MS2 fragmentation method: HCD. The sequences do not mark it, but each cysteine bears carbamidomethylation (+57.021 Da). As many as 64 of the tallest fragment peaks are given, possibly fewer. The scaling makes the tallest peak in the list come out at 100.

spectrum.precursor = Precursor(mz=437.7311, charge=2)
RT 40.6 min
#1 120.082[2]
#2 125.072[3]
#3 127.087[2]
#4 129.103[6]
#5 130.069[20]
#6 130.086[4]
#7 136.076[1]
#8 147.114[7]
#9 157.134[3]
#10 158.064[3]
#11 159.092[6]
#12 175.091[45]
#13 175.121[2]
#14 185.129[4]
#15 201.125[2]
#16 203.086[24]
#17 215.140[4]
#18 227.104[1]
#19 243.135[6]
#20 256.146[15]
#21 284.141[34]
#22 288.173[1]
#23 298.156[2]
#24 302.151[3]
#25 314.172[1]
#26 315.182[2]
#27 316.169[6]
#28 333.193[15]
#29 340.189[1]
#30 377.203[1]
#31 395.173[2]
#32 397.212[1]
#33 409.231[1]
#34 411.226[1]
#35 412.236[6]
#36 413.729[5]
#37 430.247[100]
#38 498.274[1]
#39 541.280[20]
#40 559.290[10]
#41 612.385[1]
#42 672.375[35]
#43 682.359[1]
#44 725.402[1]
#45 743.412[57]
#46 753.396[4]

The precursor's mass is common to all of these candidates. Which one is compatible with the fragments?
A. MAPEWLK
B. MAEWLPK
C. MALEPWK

C

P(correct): 0.99
Assigned peaks:
y1-H2O 129.103
y1-NH3 130.086
y1 147.114
internal-AL-CO 157.134
immonium W 159.092
a2 175.091
internal-AL 185.129
b2 203.086
internal-LE-CO 215.140
internal-EP 227.104
internal-LE 243.135
internal-PW-CO 256.146
internal-PW 284.141
a3 288.173
b3-H2O 298.156
internal-ALE 314.172
y2-H2O 315.182
b3 316.169
y2 333.193
internal-LEP 340.189
internal-ALEP 411.226
y3-H2O 412.236
y3 430.247
y4-H2O 541.280
y4 559.290
y5 672.375
y6-H2O 725.402
y6 743.412